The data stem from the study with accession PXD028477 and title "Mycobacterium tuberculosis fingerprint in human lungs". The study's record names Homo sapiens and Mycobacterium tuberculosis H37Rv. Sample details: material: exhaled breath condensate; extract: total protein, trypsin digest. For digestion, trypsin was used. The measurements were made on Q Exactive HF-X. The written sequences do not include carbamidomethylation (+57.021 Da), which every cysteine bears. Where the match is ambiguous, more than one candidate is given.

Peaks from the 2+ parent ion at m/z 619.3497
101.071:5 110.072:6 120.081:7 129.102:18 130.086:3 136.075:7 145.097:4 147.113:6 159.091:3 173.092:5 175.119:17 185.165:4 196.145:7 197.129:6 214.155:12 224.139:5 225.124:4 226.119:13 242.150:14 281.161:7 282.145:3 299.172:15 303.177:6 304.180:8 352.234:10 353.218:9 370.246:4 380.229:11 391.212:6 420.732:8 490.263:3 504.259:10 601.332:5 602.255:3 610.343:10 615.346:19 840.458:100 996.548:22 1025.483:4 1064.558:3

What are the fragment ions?
y1	175.119
y5	615.346
y7	840.458
y7^2+	420.732
y9	996.548
b2	242.150
b3	299.172
y9-NH3^2+	490.263
b2-H2O	224.139
b2-NH3	225.124
b3-H2O	281.161
b3-NH3	282.145
b4-H2O	380.229
a1	101.071
a2	214.155
prec-H2O^2+	610.343
internal-VP	197.129
internal-PQ	226.119

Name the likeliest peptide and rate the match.
  QLGVPQPETLR (0.99)

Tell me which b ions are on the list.
b2 and b3.

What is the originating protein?
3-oxoacyl-[acyl-carrier-protein] reductase [NADH] (fabG4, I6Y778, Mycobacterium tuberculosis), residues 25 to 35.